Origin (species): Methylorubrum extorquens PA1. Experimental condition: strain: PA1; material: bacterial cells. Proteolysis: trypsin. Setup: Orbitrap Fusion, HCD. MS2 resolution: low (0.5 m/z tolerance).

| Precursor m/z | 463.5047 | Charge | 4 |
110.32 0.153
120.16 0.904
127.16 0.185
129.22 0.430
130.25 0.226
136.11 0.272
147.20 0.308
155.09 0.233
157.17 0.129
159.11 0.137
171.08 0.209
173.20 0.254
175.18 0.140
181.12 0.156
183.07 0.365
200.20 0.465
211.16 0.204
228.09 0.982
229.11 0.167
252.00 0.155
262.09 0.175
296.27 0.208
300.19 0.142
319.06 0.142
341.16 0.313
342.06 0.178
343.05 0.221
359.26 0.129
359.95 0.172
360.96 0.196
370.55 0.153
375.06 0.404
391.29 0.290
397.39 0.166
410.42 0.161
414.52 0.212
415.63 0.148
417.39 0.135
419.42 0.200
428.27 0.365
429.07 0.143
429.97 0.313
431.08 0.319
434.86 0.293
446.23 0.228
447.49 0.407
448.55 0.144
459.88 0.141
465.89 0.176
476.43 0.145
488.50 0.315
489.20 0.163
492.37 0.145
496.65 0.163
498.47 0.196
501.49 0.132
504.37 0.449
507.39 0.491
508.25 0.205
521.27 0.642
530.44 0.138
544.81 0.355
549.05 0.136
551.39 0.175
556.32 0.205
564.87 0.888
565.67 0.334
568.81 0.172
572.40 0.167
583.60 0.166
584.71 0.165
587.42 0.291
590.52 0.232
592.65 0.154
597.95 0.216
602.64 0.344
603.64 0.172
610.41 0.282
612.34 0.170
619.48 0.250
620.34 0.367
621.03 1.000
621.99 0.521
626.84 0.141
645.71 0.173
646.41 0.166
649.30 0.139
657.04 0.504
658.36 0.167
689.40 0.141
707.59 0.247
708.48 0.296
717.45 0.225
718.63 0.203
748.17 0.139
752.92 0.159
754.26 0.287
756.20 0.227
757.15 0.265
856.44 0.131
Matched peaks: b2 at 228.09; y10^2 at 564.87; y12^2 at 657.04; y9^2 at 507.39; a2 at 200.20; y14^3 at 504.37; y3 at 375.06; y7^2 at 428.27; b3 at 341.16; y1 at 147.20; b6 at 610.41; y13^2 at 707.59; y14^2 at 756.20; y2 at 262.09
Proposed peptide: LNLPTALDSAHQSKLDK - high
Molecular formula: C80H135N23O27
Monoisotopic mass: 1849.9898 Da
Cleavages seen: 11 of 16
Source protein: DUF305 domain-containing protein (BK022_13360, A0A1S1P4R1)
Residues: 100-116
Organism: Methylorubrum extorquens
Measured neutral mass: 1849.990 Da
Order not fixed by the main ion series: L1-N2, S9-A10, H11-K14